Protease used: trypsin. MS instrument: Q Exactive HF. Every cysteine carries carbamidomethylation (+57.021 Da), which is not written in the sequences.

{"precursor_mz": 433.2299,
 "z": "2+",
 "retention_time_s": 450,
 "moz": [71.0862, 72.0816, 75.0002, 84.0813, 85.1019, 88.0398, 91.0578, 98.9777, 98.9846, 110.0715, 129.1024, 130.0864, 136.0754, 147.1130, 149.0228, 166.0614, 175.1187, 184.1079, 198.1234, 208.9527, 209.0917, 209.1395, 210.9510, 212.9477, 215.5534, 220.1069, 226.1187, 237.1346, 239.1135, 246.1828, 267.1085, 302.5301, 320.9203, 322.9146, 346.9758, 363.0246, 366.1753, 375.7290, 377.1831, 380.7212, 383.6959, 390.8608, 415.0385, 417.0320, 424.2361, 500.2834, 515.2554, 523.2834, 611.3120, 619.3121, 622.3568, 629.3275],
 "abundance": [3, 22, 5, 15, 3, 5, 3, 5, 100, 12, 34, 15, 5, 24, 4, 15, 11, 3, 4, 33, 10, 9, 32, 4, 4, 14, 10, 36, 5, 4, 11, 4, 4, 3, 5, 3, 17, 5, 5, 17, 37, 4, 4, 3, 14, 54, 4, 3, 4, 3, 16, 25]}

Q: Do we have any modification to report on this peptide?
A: Negative.

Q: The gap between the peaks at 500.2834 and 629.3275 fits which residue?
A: The observed gap, 129.0441, agrees with the residue mass of glutamate (E), 129.0426.

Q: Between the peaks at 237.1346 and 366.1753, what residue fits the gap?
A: The spacing of 129.0407 matches glutamate (E), whose residue mass is 129.0426.

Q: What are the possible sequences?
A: VHEPVER 0.85

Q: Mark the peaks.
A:
ion	m/z
imm(V)	72.0816
imm(H)	110.0715
y1	175.1187
a2	209.1395
b2	237.1346
b3	366.1753
y6 2+	383.6959
y4	500.2834
y5-H2O	611.3120
y5	629.3275

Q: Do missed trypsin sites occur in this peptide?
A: No site was missed.